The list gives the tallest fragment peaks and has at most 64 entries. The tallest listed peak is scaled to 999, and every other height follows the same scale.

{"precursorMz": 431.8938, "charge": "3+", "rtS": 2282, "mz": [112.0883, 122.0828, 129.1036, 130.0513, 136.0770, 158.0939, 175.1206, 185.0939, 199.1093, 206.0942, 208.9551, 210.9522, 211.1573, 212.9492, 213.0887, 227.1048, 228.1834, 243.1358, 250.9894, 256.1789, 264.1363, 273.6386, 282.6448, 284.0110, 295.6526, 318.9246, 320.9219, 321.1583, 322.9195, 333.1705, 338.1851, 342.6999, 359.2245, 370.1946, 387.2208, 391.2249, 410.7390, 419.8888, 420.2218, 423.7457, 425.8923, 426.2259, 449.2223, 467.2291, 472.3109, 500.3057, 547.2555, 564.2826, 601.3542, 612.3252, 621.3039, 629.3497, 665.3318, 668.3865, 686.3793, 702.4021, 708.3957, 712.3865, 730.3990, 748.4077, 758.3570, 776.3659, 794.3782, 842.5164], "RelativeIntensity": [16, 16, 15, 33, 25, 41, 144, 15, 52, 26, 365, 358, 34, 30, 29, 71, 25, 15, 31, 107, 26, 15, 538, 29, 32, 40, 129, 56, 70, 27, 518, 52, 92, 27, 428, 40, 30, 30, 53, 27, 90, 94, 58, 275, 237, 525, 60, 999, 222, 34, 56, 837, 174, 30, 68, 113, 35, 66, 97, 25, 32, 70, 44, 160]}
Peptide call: RVMLETPEYR
Confidence: 99%
Other possibilities: nothing close
Modifications: none | Elemental formula: C56H92N16O17S | Intensity explained: 76% | Protein: CYFIP-related Rac1 interactor B (CYRIB, Q9NUQ9) | Residues: 232-241 | Protein's organism: Homo sapiens | Measured neutral mass: 1292.660 Da | Residues the ladder does not order: R1-V2
Matched peaks:
  564.2826 y4
  629.3497 b5
  282.6448 y4(2+)
  500.3057 b4
  338.1851 y2
  387.2208 b3
  467.2291 y3
  472.3109 a4
  601.3542 a5
  665.3318 y5
  175.1206 y1
  702.4021 a6
  256.1789 b2
  730.3990 b6
  426.2259 p-H2O(3+) isotope
  359.2245 a3
  425.8923 p-H2O(3+)
  227.1048 int. PE
  776.3659 y6-H2O
  712.3865 b6-H2O
  547.2555 y4-NH3
  449.2223 y3-H2O
  321.1583 y2-NH3
  199.1093 int. TP
  794.3782 y6
  158.0939 y1-NH3
  612.3252 b5-NH3
  370.1946 b3-NH3
  333.1705 y5(2+)
  228.1834 a2
  136.0770 imm. Y
  112.0883 imm. R-NH3
  243.1358 int. LE
  273.6386 y4-H2O(2+)

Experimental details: The sample analysed here came from Homo sapiens. Fragmentation: HCD.